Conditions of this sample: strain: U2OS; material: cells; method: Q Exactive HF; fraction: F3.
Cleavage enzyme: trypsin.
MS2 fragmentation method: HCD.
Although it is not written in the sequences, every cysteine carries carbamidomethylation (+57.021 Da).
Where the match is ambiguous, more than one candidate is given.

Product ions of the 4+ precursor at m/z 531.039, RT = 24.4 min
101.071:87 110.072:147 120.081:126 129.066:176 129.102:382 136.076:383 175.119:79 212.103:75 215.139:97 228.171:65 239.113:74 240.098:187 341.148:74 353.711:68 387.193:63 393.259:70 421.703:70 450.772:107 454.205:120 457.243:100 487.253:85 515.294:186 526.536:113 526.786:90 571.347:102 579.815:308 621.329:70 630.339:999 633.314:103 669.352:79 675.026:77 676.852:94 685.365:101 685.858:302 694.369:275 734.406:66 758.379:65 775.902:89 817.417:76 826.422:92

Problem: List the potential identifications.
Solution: {"VKELTYQTEEDRKNVLR": "98%"}

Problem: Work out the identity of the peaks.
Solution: {"101.071": "imm(Q)", "136.076": "imm(Y)", "175.119": "y1+", "215.139": "internal LT", "228.171": "b2+", "393.259": "y6++", "450.772": "y7++", "515.294": "y8++", "526.536": "precursor-H2O++++", "526.786": "precursor-NH3++++", "571.347": "b5+", "579.815": "y9++", "621.329": "y10-H2O++", "630.339": "y10++", "685.365": "y11-H2O++", "685.858": "y11-NH3++", "694.369": "y11++", "734.406": "b6+", "775.902": "y12++", "817.417": "y13-H2O++", "826.422": "y13++"}

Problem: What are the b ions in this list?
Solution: b2, b5 and b6.

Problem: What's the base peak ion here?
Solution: It is y10++ at m/z 630.339: the last 10 residues (TEEDRKNVLR), charge 2+.

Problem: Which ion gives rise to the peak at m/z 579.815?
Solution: m/z 579.815 is assigned as y9++, that is, the last 9 residues (EEDRKNVLR), charge 2+.

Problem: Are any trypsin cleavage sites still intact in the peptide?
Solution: Yes, 3; the enzyme did not cut after K2, R12 and K13.